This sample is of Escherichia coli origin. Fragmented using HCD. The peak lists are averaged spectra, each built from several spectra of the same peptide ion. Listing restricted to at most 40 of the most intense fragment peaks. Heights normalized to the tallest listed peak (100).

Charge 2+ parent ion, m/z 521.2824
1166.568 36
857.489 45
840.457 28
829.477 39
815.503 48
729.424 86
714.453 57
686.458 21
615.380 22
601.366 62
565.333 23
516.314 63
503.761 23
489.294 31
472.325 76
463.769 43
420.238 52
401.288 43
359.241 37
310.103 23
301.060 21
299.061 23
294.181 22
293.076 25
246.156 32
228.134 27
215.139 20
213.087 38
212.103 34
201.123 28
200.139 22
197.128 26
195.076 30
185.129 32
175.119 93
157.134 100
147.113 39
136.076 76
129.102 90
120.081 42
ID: N[+0.9840]PDIEIIAR (high)
Molecular formula: C45H76N12O16
Residues whose order the peaks leave open: none
Peak annotations:
1166.568 36 (unknown)
857.489 45 (unknown)
840.457 28 (unknown)
829.477 39 (y(7))
815.503 48 (unknown)
729.424 86 (unknown)
714.453 57 (y(6))
686.458 21 (unknown)
615.380 22 (unknown)
601.366 62 (y(5))
565.333 23 (unknown)
516.314 63 (unknown)
503.761 23 (unknown)
489.294 31 (unknown)
472.325 76 (y(4))
463.769 43 (y(8)^2)
420.238 52 (unknown)
401.288 43 (unknown)
359.241 37 (y(3))
310.103 23 (b(3)-18)
301.060 21 (unknown)
299.061 23 (unknown)
294.181 22 (unknown)
293.076 25 (unknown)
246.156 32 (y(2))
228.134 27 (unknown)
215.139 20 (unknown)
213.087 38 (b(2))
212.103 34 (unknown)
201.123 28 (unknown)
200.139 22 (unknown)
197.128 26 (unknown)
195.076 30 (b(2)-18)
185.129 32 (unknown)
175.119 93 (y(1))
157.134 100 (unknown)
147.113 39 (unknown)
136.076 76 (unknown)
129.102 90 (unknown)
120.081 42 (unknown)